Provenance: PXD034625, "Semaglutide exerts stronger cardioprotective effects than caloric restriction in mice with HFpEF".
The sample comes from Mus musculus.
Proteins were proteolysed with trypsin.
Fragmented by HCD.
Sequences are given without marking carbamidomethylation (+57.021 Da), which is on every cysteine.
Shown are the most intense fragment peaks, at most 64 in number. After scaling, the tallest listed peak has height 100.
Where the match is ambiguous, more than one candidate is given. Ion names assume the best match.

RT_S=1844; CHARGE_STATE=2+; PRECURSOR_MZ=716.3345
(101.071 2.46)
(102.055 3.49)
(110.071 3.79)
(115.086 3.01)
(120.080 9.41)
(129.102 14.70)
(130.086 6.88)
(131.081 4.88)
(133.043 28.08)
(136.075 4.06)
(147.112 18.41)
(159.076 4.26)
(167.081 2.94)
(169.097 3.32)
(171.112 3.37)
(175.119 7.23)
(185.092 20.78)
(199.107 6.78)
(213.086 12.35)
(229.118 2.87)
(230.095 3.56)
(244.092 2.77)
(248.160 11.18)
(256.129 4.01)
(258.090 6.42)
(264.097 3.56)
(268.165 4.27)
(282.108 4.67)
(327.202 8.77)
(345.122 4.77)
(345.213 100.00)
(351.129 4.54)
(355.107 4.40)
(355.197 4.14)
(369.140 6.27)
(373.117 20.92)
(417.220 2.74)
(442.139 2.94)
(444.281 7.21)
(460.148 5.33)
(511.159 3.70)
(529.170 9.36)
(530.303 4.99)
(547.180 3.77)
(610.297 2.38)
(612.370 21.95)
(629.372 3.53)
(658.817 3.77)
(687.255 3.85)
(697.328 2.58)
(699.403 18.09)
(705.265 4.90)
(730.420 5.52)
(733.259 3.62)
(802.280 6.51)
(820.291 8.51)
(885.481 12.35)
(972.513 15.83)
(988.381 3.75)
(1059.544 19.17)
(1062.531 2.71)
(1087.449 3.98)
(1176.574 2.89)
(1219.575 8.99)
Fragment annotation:
y1 147.112
y2 248.160
y3 345.213
y4 444.281
y6 612.370
y7 699.403
y8 885.481
y9 972.513
y10 1059.544
y11 1219.575
y11^2 610.297
y12^2 658.817
b2 213.086
b3 373.117
b4 460.148
b5 547.180
b6 733.259
b7 820.291
b9 988.381
b10 1087.449
y1-H2O 129.102
y1-NH3 130.086
y3-H2O 327.202
b3-H2O 355.107
b4-H2O 442.139
b5-H2O 529.170
b7-H2O 802.280
a2 185.092
a3 345.122
a6 705.265
internal-PA 169.097
internal-AV 171.112
internal-PT 199.107
internal-PC-CO 230.095
internal-SPA 256.129
internal-PC 258.090
internal-PAV 268.165
internal-SPAV 355.197
imm C(cam) 133.043
Suggested sequence: DPCSSWSPAVPTK (prob. 0.99)
Mods: only the fixed ones | Explained intensity: 81% | Backbone bonds with an ion: 11 of 12 | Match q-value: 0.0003 | Protein: Interleukin-18-binding protein (Il18bp, Q9Z0M9) | Protein positions: 45-57 | Species: Mus musculus | Precursor neutral mass: 1430.654 Da | Order not shown by the fragments: P8-A9